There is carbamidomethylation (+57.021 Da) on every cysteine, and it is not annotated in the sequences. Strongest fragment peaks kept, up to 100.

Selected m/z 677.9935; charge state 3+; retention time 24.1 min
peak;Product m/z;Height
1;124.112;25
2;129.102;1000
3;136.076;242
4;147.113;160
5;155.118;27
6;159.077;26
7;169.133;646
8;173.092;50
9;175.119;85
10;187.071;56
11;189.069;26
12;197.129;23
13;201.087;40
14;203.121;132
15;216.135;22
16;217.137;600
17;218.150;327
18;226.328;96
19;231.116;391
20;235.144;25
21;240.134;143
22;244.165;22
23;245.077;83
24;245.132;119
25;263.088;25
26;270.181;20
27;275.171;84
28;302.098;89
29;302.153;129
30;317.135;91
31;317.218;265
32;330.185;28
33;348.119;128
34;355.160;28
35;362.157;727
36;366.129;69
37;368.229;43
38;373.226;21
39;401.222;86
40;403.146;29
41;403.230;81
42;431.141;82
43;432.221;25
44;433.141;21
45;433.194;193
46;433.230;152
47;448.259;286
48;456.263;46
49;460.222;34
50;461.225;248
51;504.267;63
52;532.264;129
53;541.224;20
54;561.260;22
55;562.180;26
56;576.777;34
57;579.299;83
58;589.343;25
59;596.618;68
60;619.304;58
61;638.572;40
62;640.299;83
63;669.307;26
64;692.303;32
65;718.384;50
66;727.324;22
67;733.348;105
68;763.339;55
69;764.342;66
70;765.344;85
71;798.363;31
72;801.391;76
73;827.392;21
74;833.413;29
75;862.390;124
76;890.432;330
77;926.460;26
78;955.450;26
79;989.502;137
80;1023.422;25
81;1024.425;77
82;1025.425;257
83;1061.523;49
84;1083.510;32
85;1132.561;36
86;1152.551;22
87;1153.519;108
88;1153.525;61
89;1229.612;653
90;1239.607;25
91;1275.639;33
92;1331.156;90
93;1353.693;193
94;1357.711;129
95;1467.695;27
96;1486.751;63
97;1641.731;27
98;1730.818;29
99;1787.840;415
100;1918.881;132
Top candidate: LMGEDEKPAAKENSEGAGAK
Assignment confidence: high
Modifications: none | Molecular formula: C83H138N24O33S | Theoretical neutral mass: 2030.9579 Da | Precursor error: +0.4 ppm | Share of listed intensity explained: 42% | Backbone bonds with an ion: 16 of 19 | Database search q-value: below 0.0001 | Organism: Rattus norvegicus | Observed mass: 2030.959 Da | Residues whose order the peaks leave open: A10-K11, S14-E15, G16-A17
Fragment ions: 129.102 y1-H2O; 147.113 y1; 217.137 a2; 218.150 y2; 240.134 internal PAA; 245.132 b2; 275.171 y3; 302.098 internal GED; 302.153 b3; 368.229 internal KPAA; 403.230 y5; 431.141 internal GEDE; 433.141 internal MGED; 596.618 y18+++; 619.304 y7; 640.299 y19+++; 733.348 y8; 801.391 y16++; 862.390 y9; 1061.523 y11; 1132.561 y12; 1229.612 y13; 1357.711 y14; 1486.751 y15; 1730.818 y17; 1787.840 y18; 1918.881 y19

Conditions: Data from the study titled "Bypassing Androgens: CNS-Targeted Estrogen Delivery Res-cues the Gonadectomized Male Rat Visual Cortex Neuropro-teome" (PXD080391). Species of origin: Rattus norvegicus. Sample conditions: strain: Brown Norway; material: visual cortex. Protease for the digest: trypsin. The measurements were made on Orbitrap Exploris 480.